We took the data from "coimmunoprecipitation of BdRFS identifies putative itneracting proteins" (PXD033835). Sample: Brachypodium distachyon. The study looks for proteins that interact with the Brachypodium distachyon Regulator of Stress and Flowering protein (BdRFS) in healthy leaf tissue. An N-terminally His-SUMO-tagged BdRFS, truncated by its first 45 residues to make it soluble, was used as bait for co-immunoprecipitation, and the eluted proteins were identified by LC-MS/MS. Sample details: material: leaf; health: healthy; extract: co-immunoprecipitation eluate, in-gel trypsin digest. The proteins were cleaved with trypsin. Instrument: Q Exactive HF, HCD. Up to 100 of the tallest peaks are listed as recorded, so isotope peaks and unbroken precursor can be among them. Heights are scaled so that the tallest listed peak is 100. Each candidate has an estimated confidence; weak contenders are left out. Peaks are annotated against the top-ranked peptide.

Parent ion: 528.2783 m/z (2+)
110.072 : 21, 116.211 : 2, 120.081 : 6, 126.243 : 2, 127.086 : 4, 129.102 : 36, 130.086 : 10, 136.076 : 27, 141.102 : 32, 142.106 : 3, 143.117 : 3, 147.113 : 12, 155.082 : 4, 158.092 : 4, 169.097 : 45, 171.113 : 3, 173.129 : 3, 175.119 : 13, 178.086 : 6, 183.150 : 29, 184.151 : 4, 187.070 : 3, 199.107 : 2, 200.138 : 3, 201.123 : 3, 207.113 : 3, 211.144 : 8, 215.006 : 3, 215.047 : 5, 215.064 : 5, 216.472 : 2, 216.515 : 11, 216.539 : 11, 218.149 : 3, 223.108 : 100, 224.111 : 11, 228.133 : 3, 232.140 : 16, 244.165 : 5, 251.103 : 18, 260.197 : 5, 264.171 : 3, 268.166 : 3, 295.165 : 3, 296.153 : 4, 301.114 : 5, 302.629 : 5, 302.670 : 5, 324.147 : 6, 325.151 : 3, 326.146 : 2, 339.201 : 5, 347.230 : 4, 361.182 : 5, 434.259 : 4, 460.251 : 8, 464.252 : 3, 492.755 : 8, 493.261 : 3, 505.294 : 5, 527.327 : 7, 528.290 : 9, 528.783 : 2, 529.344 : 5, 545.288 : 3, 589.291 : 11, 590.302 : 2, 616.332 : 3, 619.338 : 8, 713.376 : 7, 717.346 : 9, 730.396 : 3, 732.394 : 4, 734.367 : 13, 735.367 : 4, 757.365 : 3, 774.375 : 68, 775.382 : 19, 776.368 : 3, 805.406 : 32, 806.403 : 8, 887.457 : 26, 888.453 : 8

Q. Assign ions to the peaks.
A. 175.119 -> y1 | 232.140 -> y2 | 361.182 -> y3 | 460.251 -> y4 | 589.291 -> y5 | 717.346 -> y6 | 774.375 -> y7 | 887.457 -> y8 | 492.755 -> y9++ | 169.097 -> b2 | 339.201 -> b4 | 158.092 -> y1-NH3 | 264.171 -> b3-H2O | 141.102 -> a2 | 268.166 -> internal-PIG | 142.106 -> a2 13C | 493.261 -> y9++ 13C | 775.382 -> y7 13C | 888.453 -> y8 13C

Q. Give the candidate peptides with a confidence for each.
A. APIGQEVEGR, probability 99%